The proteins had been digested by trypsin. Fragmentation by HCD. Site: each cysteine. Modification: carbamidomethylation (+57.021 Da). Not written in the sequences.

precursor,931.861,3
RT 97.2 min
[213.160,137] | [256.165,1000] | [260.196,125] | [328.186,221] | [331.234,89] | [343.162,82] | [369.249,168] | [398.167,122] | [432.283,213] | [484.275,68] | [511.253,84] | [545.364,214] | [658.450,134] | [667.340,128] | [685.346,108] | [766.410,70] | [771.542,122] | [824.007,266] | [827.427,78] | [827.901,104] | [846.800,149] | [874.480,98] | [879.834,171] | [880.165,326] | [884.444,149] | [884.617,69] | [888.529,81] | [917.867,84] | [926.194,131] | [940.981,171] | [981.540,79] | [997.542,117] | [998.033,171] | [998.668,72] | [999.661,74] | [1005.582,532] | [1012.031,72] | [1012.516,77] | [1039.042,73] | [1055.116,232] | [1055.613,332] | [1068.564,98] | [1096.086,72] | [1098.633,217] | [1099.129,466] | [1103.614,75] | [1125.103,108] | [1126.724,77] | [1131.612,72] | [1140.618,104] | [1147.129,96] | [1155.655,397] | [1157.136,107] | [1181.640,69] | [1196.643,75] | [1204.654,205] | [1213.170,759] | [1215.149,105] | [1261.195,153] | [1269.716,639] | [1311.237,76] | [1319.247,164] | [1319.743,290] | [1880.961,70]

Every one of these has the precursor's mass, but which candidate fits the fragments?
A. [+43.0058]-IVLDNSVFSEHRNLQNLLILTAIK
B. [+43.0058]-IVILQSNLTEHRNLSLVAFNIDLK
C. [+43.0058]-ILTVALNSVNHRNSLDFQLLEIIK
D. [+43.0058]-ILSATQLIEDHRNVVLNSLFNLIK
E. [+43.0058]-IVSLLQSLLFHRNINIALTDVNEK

[+43.0058]-IVLDNSVFSEHRNLQNLLILTAIK, listed as A.

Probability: 99%
Peak assignments: 213.16 [int(VL)], 256.17 [b2+], 260.20 [y2+], 328.19 [int(VLD)], 331.23 [y3+], 343.16 [int(LDN)], 369.25 [b3+], 432.28 [y4+], 484.28 [b4+], 545.36 [y5+], 658.45 [y6+], 667.34 [b6-H2O+], 685.35 [b6+], 766.41 [b7-H2O+], 771.54 [y7+], 824.01 [y14++], 879.83 [y23+++], 880.17 [y23+++ iso1], 884.62 [y8+], 888.53 [y15++], 926.19 [p-NH3+++], 998.67 [y9+], 1005.58 [y17++], 1012.03 [b17++], 1055.12 [y18++], 1055.61 [y18++ iso1], 1068.56 [b18++], 1098.63 [y19++], 1099.13 [y19++ iso1], 1125.10 [b19++], 1126.72 [y10+], 1147.13 [y20-NH3++], 1155.66 [y20++], 1181.64 [b20++], 1204.65 [y21-NH3++], 1213.17 [y21++], 1261.20 [y22-NH3++], 1269.72 [y22++], 1319.25 [y23++], 1319.74 [y23++ iso1]